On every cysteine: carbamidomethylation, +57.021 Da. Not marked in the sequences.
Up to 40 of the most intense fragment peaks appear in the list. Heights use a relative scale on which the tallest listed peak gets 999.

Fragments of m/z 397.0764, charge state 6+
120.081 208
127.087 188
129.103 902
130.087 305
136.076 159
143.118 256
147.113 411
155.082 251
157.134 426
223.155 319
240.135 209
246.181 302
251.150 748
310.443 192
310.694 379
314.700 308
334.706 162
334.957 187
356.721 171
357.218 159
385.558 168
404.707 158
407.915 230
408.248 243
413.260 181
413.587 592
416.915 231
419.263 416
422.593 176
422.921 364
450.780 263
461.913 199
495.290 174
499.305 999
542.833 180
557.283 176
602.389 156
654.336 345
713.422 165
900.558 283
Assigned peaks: 147.113 is y1 +K, 246.181 is y2 +V, 602.389 is y5 +VKE, 900.558 is y8 +GLQ, 450.780 is y8 2+, 499.305 is y9 2+ +P, 129.103 is y1-H2O, 130.087 is y1-NH3, 357.218 is y3-H2O, 713.422 is y6-NH3, 356.721 is y6-H2O 2+, 413.260 is y7-H2O 2+, 240.135 is b2-H2O, 495.290 is PGLQV internal
Best match: KEKAEKLKQSLPPGLQVKEVK
Confidence: 0.90
PTMs: none
Chemical formula: C107H189N29O31
Precursor error: +1.8 ppm
Explained intensity: 39%
Cleavages seen: 5 of 20
Termini: one end was not made by the enzyme

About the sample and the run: Sample from Trichoplusia ni. Sample conditions: strain: High Five cells; material: purified recombinant human UBR4/KCMF1/CALM1 complex with copurified insect proteins; extract: HisTrap affinity and size-exclusion purification. Peptides were generated by digestion with Asp-N. For these measurements the instrument was Orbitrap Exploris 480 and fragmentation was done by HCD.